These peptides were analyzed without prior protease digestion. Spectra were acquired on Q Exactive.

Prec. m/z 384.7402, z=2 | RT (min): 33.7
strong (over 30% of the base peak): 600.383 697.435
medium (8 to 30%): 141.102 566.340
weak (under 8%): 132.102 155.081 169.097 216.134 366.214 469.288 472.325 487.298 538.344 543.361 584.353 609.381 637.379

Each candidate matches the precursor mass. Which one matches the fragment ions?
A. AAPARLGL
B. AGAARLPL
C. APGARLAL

C fits best.

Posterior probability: 0.95
Explained peaks:
ion	m/z
y(1)	132.102
a(2)	141.102
int PG	155.081
b(2)	169.097
y(4)	472.325
a(6)	538.344
y(5)	543.361
b(6)	566.340
y(6)	600.383
a(7)	609.381
b(7)	637.379
y(7)	697.435